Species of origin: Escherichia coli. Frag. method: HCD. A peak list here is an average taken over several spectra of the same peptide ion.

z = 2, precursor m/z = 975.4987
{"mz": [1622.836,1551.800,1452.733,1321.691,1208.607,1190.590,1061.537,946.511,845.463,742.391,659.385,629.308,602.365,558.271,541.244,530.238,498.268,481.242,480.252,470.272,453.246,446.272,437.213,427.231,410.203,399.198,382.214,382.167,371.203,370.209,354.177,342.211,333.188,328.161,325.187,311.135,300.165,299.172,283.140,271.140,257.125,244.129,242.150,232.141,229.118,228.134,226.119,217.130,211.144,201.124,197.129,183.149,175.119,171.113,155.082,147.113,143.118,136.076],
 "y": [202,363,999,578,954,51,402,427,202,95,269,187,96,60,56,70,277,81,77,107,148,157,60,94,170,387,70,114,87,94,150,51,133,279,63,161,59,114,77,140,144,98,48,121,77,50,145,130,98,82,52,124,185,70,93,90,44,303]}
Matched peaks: 175.119 [y1 +R] | 232.141 [y2 +G] | 333.188 [y3 +T] | 446.272 [y4 +L] | 602.365 [y6 +GV] | 659.385 [y7 +G] | 845.463 [y8 +W] | 946.511 [y9 +T] | 1061.537 [y10 +D] | 1208.607 [y11 +F] | 1321.691 [y12 +I] | 1452.733 [y13 +M] | 1551.800 [y14 +V] | 1622.836 [y15 +A] | 328.161 [b4] | 399.198 [b5 +A] | 498.268 [b6 +V] | 629.308 [b7 +M] | 742.391 [b8 +I] | 1190.590 [y11-H2O] | 311.135 [b4-NH3] | 480.252 [b6-H2O] | 481.242 [b6-NH3] | 300.165 [a4] | 371.203 [a5] | 470.272 [a6] | 143.118 [int(AV-CO)] | 171.113 [int(AV)] | 257.125 [int(GAQ)] | 271.140 [int(AQA)] | 299.172 [int(QAV)] | 370.209 [int(AQAV)]
Rank 1: AGAQAVMIFDTWGGVLTGR
Match confidence: confident, 99%
Mods: none; Elemental formula: C87H136N24O25S; Calculated monoisotopic mass: 1948.9829 Da; Intensity explained: 75%; Cleavages seen: 14 of 18; Protein's organism: Escherichia coli; Order taken from the database: A1-Q4, G14-V15